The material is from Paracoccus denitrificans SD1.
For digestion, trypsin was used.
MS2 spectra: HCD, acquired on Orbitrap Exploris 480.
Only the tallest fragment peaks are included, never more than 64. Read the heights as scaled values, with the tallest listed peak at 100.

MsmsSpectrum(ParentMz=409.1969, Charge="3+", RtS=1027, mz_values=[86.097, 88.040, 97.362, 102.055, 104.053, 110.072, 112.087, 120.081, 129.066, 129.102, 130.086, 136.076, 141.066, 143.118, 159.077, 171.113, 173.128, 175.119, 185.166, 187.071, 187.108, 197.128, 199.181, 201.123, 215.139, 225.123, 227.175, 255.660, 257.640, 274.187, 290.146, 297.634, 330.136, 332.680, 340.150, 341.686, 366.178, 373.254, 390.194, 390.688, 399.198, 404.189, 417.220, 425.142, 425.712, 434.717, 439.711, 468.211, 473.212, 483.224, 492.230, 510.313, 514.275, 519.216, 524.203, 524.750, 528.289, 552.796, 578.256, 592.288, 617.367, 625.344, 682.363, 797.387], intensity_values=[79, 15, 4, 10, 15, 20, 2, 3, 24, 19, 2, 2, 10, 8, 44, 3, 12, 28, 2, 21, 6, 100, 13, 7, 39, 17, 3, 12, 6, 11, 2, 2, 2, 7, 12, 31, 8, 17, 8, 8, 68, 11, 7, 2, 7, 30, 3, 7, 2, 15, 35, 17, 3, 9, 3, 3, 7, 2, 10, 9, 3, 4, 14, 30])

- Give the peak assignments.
  175.119: y1 +R; 274.187: y2 +V; 373.254: y3 +V; 510.313: y4 +H; 255.660: y4 2+; 625.344: y5 +D; 682.363: y6 +G; 341.686: y6 2+; 797.387: y7 +D; 399.198: y7 2+; 434.717: y8 2+ +A; 290.146: y8 3+; 492.230: y9 2+ +D; 332.680: y6-H2O 2+; 390.194: y7-H2O 2+; 390.688: y7-NH3 2+; 425.712: y8-H2O 2+; 483.224: y9-H2O 2+; 225.123: b2-H2O; 340.150: b3-H2O; 102.055: a1; 215.139: a2; 159.077: internal DA-CO; 187.071: internal DA; 425.142: internal DGDH; 86.097: immonium L/I; 88.040: immonium D; 110.072: immonium H; 112.087: immonium R-NH3

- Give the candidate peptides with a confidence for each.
    EIDADGDHVVR | firm